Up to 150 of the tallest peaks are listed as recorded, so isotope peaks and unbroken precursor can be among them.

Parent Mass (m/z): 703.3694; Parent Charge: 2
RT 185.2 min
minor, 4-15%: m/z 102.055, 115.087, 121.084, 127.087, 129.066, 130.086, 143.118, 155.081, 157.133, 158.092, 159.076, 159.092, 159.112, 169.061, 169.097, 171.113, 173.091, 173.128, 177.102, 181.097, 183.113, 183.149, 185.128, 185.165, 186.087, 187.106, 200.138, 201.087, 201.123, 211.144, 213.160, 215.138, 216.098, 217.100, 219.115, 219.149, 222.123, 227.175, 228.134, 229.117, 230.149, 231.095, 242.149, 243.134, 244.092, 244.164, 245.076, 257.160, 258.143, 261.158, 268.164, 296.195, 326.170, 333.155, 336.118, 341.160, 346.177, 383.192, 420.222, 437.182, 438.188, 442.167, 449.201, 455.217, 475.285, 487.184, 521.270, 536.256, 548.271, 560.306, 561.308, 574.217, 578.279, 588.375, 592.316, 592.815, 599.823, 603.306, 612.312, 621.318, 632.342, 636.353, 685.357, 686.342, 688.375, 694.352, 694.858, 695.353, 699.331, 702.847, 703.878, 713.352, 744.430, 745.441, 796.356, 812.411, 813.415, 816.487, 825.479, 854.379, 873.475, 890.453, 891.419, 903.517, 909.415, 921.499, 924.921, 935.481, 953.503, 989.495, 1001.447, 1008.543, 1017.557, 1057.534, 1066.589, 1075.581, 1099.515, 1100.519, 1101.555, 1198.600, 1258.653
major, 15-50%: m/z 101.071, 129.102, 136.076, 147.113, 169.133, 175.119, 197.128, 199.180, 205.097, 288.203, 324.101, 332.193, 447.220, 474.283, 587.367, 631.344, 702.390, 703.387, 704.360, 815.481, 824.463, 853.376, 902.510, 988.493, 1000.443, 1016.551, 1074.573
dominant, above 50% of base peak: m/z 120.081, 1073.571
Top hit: FGQGNSLDLWIR
Confidence: strong
Other candidates: nothing close
Modified residues: none; Error: +6.6 ppm; Intensity explained: 32%; Backbone bonds with an ion: 10 of 11; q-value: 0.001; Measured neutral mass: 1404.724 Da
Fragment ions:
* 175.119 = y(1)+ +R
* 288.203 = y(2)+ +I
* 474.283 = y(3)+ +W
* 587.367 = y(4)+ +L
* 815.481 = y(6)+ +LD
* 902.510 = y(7)+ +S
* 1016.551 = y(8)+ +N
* 1073.571 = y(9)+ +G
* 1258.653 = y(11)+ +GQ
* 205.097 = b(2)+ +FG
* 333.155 = b(3)+ +Q
* 158.092 = y(1)-NH3+
* 592.316 = y(10)-H2O++
* 621.318 = y(11)-NH3++
* 177.102 = a(2)+
* 101.071 = immonium Q
* 120.081 = immonium F
* 159.092 = immonium W
* 121.084 = immonium F isotope
* 475.285 = y(3)+ isotope
* 588.375 = y(4)+ isotope
* 592.815 = y(10)-H2O++ isotope
* 816.487 = y(6)+ isotope
* 903.517 = y(7)+ isotope
* 1017.557 = y(8)+ isotope
* 1074.573 = y(9)+ isotope
* 1075.581 = y(9)+ 2nd isotope

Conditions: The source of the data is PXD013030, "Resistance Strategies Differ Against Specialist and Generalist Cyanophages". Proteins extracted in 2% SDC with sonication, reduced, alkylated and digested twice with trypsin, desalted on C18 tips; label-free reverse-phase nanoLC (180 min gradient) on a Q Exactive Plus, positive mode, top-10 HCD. Experimental condition: organism: Synechococcus; treatment: uninfected. The proteins were cleaved with trypsin. The spectra were recorded with HCD fragmentation.